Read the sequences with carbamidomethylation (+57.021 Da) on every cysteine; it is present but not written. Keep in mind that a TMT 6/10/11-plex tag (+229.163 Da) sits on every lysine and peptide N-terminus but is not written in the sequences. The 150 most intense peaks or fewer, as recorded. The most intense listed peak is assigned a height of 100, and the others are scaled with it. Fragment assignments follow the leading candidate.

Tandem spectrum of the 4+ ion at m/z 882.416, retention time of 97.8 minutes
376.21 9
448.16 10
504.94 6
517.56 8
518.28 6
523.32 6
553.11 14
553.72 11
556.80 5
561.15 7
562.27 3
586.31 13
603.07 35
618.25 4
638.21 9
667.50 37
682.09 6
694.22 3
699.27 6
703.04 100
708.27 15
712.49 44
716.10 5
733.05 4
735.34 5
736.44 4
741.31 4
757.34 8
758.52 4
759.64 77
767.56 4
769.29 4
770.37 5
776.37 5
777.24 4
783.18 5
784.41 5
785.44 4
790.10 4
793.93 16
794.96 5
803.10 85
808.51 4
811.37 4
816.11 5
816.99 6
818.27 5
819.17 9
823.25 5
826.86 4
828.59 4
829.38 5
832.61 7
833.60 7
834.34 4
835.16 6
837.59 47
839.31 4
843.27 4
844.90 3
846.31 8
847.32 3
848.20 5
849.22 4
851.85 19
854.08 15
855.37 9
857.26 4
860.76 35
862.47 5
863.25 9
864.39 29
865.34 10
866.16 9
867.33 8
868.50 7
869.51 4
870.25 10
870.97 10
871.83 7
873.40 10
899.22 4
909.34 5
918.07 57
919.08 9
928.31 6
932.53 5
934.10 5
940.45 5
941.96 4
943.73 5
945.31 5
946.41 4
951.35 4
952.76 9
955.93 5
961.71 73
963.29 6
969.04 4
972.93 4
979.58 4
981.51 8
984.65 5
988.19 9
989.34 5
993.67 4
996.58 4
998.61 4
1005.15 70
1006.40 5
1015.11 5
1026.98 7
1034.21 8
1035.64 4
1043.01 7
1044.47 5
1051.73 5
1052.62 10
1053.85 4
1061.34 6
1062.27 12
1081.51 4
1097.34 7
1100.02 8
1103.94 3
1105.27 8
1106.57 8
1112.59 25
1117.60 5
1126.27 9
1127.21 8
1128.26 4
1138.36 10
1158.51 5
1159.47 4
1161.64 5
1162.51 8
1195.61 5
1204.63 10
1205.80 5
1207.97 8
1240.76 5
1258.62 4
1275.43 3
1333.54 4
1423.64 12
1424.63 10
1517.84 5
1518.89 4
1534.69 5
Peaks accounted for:
| m/z | ion |
|---|---|
| 448.16 | y4 |
| 667.50 | b10++ |
| 703.04 | b11++ |
| 708.27 | y6 |
| 712.49 | y12++ |
| 735.34 | b4 |
| 759.64 | b12++ |
| 803.10 | b13++ |
| 837.59 | y7 |
| 851.85 | y15-H2O++ |
| 860.76 | y15++ |
| 918.07 | y16++ |
| 951.35 | y8 |
| 952.76 | b16++ |
| 961.71 | y17++ |
| 988.19 | b17++ |
| 1005.15 | y18++ |
| 1052.62 | b18++ |
| 1062.27 | y19++ |
| 1195.61 | y10 |
| 1204.63 | b9 |
| 1205.80 | b9 isotope |
| 1423.64 | y12 |
| 1424.63 | y12 isotope |
| 1517.84 | b12 |
| 1518.89 | b12 isotope |
Peptide candidates:
- FTEQVEAAVEALSSDPAQ(deam)PMDENEFIDASR (weak, 40%)
- FTEQVEAAVEALSSDPAQPMDEN(deam)EFIDASR (very weak, 25%)
- FTEQVEAAVEALSSDPAQPMDENEFIDASR picked at isotope +1 (very weak, 10%)

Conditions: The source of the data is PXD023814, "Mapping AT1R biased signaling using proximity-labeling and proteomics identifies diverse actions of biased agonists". Material from Homo sapiens was analysed. Proteins were subjected to digestion with trypsin. Fragmentation used: CID. Expect fragment mass errors of up to 0.5 m/z.